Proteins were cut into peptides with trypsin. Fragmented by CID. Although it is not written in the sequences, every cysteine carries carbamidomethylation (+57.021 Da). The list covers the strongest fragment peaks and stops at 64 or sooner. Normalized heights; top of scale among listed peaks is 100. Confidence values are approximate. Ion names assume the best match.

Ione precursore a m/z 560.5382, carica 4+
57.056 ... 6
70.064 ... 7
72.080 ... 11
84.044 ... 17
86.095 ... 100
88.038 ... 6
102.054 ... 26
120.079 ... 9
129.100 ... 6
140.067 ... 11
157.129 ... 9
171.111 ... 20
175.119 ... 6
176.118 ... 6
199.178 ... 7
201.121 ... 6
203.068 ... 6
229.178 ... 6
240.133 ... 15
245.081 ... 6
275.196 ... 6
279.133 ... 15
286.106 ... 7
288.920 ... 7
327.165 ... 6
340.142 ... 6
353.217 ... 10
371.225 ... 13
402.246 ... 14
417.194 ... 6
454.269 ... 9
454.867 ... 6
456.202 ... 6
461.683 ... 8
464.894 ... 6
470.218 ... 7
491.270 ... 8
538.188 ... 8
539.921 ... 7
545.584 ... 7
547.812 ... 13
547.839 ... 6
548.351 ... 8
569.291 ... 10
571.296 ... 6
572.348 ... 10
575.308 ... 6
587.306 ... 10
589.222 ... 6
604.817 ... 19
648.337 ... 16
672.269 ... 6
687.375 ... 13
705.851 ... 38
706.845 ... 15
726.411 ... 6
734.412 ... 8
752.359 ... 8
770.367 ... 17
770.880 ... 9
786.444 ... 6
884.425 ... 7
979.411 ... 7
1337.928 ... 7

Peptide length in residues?
Number of residues: 21.

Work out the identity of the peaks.
175.119 y1, 402.246 y3, 572.348 y5, 687.375 y6, 786.444 y7, 604.817 y11++, 648.337 y12++, 705.851 y13++, 770.367 y14++, 884.425 y16++, 171.111 b2, 371.225 b4, 587.306 b6, 240.133 b3-H2O, 353.217 b4-H2O, 454.269 b5-H2O, 569.291 b6-H2O, 201.121 int SL, 417.194 int SLTD, 72.080 immonium V, 84.044 immonium E-H2O, 86.095 immonium L/I, 88.038 immonium D, 102.054 immonium E

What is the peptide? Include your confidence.
LGSLTDIEDSDLGHVDAVNIR
Confidence in the match: 0.99

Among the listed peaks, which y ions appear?
y1, y3, y5, y6, y7, y11, y12, y13, y14 and y16.

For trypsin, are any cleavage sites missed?
No, none.

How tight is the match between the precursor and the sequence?
m/z (calc) = 560.5355; error = +4.9 ppm.

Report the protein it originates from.
Thermosome subunit (E6P09_06720, A0A4P8P7U9), residues 327 to 347 (other genes whose proteins hold it: 1).